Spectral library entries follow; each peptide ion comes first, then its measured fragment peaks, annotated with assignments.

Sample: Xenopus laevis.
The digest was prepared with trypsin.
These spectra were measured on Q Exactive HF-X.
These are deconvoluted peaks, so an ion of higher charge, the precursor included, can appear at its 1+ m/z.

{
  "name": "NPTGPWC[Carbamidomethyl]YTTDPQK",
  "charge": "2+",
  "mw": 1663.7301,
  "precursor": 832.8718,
  "Mz": [102.055, 110.071, 129.102, 130.086, 133.043, 136.076, 141.066, 147.113, 174.160, 175.119, 184.108, 195.076, 212.103, 212.914, 214.131, 219.113, 226.119, 243.108, 244.092, 253.093, 259.092, 261.119, 267.115, 274.187, 284.140, 285.156, 290.081, 296.124, 300.168, 301.625, 313.151, 334.152, 352.161, 353.144, 366.175, 372.223, 385.146, 402.246, 444.171, 487.248, 641.224, 650.321, 689.345, 718.820, 759.451, 775.843, 807.262, 815.383, 816.470, 852.410, 873.494, 960.526, 981.376, 1012.441, 1021.968, 1075.548, 1132.573, 1134.568, 1198.516, 1261.616, 1295.572, 1307.600, 1352.590, 1425.402],
  "intensity": [74, 124, 512, 60, 249, 269, 57, 171, 318, 247, 159, 202, 440, 70, 94, 60, 345, 71, 88, 195, 94, 149, 191, 159, 153, 79, 106, 120, 158, 69, 74, 62, 65, 68, 97, 1000, 101, 354, 69, 62, 58, 58, 162, 78, 163, 68, 56, 104, 219, 374, 325, 422, 73, 429, 60, 178, 822, 89, 195, 474, 540, 122, 474, 68],
  "ion": ["", "", "y1-H2O", "y1-NH3", "imm C(cam)", "imm Y", "", "y1", "", "", "a2", "b2-NH3", "b2", "", "", "", "PQ internal", "", "", "", "", "", "", "", "PW internal", "a3", "", "b3-NH3", "", "", "b3", "", "b4-H2O", "b4-NH3", "", "y3", "", "", "PWC[Carbamidomethyl] internal", "y4", "", "", "y6", "", "", "y13^2", "", "", "", "y7", "", "", "", "y8", "", "", "", "", "y9", "", "y10", "", "y11", ""]
}
P(correct): 99%

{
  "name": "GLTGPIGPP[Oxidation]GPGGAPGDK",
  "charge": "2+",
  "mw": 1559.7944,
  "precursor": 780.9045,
  "Mz": [127.087, 129.102, 130.086, 136.076, 143.118, 147.113, 155.082, 171.113, 183.150, 211.144, 240.172, 254.150, 256.130, 268.166, 272.173, 301.633, 311.172, 319.161, 325.188, 329.182, 341.218, 398.203, 398.240, 408.224, 416.215, 426.236, 453.210, 465.246, 487.252, 493.313, 494.296, 511.324, 521.310, 539.319, 550.262, 568.347, 578.329, 589.792, 596.342, 607.284, 697.355, 698.349, 701.353, 731.866, 732.356, 755.370, 772.397, 819.366, 868.416, 874.443, 965.468, 1022.491, 1135.578, 1136.444, 1145.591, 1195.604, 1232.629, 1289.649, 1306.638, 1358.668, 1375.686, 1490.719, 1544.766, 1561.789],
  "intensity": [43, 32, 20, 18, 53, 41, 76, 83, 121, 31, 39, 20, 29, 58, 20, 44, 46, 19, 30, 38, 68, 26, 30, 63, 306, 43, 23, 22, 20, 20, 20, 32, 51, 30, 40, 46, 59, 47, 39, 70, 55, 87, 21, 20, 22, 107, 26, 51, 216, 19, 839, 725, 49, 43, 45, 51, 205, 153, 47, 32, 83, 36, 41, 1000],
  "ion": ["GP-CO internal", "y1-H2O", "y1-NH3", "", "a2", "y1", "GP internal", "b2", "PI-CO internal", "PI internal", "", "b3-H2O", "TGP internal", "GPI internal", "", "", "b4-H2O", "y3", "GPIG internal", "b4", "", "y4-H2O", "a5", "b5-H2O", "y4", "b5", "P[Oxidation]GPGGA internal", "", "y5", "", "", "a6", "b6-H2O", "b6", "", "a7", "b7-H2O", "", "b7", "", "", "y8", "", "", "", "y9", "precursor-NH3^2", "", "y10", "", "y11", "y12", "y13", "", "b14", "", "y14", "y15", "", "", "", "", "", ""]
}
P(correct): 90%